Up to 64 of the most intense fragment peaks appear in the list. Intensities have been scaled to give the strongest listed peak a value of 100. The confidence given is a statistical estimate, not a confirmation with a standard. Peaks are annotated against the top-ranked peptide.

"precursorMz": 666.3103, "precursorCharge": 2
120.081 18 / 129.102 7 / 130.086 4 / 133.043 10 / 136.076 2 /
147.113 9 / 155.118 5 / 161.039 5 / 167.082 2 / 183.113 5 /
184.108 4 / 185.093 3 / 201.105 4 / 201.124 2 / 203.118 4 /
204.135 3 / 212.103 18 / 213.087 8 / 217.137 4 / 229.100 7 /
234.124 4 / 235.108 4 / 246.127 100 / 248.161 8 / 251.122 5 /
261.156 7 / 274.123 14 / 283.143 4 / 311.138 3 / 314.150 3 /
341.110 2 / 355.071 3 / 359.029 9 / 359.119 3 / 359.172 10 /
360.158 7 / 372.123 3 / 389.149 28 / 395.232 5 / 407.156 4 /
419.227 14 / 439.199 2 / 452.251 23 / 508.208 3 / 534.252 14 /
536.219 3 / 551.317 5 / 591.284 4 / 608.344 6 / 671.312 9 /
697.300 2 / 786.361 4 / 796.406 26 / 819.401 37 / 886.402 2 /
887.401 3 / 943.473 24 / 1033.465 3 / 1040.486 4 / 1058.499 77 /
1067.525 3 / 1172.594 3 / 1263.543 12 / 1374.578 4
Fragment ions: 246.127 a2, 1058.499 y10, 389.149 b3, 796.406 y8, 943.473 y9, 452.251 y4, 120.081 imm. F, 274.123 b2, 133.043 a1, 147.113 y1, 248.161 y2, 129.102 y1-18, 608.344 y6, 551.317 y5, 395.232 y3, 130.086 y1-17, 1040.486 y10-18, 536.219 b4
Call: C[+57.0215]IDFMGGVGFTK, probability 99%
Chemical formula: C59H90N14O17S2
Monoisotopic mass: 1330.6050 Da
Precursor mass error: +0.8 ppm
Explained intensity: 58%
Bond coverage: 9 of 11
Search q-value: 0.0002
Stretches of unproven order: C1-I2, M5-G6

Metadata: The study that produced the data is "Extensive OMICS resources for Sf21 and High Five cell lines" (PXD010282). Species in the dataset: Spodoptera frugiperda and Trichoplusia ni. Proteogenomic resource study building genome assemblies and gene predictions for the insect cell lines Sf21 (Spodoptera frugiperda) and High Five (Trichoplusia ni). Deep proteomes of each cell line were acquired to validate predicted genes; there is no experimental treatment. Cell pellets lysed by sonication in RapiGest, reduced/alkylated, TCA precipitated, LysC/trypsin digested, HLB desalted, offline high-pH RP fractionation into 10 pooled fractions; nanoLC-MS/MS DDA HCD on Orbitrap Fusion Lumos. The sample: strain: High Five; material: cells; extract: tryptic peptides, high pH reversed-phase prefractionated; method: MaxQuant Andromeda peak list, HCD FTMS. The digestion used trypsin. Fragment peaks have been charge-reduced to 1+ wherever their charge could be determined.